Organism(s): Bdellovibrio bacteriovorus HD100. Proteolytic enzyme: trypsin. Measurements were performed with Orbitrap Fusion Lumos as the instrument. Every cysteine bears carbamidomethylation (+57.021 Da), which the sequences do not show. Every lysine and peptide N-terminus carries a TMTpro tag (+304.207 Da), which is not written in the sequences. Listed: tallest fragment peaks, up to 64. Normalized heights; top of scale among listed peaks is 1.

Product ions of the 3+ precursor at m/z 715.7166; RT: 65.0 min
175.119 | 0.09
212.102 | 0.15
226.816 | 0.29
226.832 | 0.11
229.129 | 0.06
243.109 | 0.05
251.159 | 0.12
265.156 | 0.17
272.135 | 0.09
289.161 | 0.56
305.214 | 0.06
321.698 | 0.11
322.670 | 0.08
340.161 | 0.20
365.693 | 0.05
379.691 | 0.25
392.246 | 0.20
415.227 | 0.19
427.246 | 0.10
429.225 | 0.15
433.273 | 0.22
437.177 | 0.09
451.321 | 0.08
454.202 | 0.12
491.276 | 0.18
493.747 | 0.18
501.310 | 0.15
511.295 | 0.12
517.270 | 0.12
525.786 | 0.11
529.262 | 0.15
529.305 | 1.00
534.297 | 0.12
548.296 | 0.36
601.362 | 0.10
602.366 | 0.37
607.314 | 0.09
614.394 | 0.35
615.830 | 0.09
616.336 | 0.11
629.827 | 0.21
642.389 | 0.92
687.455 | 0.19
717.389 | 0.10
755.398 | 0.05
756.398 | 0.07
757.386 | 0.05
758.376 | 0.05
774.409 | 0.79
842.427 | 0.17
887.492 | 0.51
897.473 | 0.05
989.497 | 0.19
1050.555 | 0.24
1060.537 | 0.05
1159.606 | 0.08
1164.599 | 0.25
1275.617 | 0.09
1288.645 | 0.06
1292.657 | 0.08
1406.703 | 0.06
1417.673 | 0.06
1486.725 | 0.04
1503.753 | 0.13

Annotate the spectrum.
175.119 (y1+), 289.161 (y2+), 517.270 (y4+), 616.336 (y5+), 717.389 (y6+), 774.409 (y7+), 887.492 (y8+), 1050.555 (y9+), 525.786 (y9++), 1164.599 (y10+), 1292.657 (y11+), 1406.703 (y12+), 1503.753 (y13+), 392.246 (b1+), 529.305 (b2+), 265.156 (b2++), 642.389 (b3+), 321.698 (b3++), 427.246 (b5++), 491.276 (b6++), 548.296 (b7++), 629.827 (b8++), 272.135 (y2-NH3+), 756.398 (y7-H2O+), 757.386 (y7-NH3+), 1486.725 (y13-NH3+), 511.295 (b2-H2O+), 501.310 (a2+), 614.394 (a3+), 212.102 (PN internal), 243.109 (NQ internal), 340.161 (PNQ internal), 454.202 (PNQN internal), 305.214 (whole tag)

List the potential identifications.
* SHLPNQNYLGTVLDNR	near certain, 99%
Further peaks fit a co-eluting peptide: HSDNVEAVFSMAQIHR, 3+, precursor 715.70. Ions: 755.398 (y6+), 758.376 (b4+), 842.427 (y7+), 989.497 (y8+), 1159.606 (y10+), 1288.645 (y11+)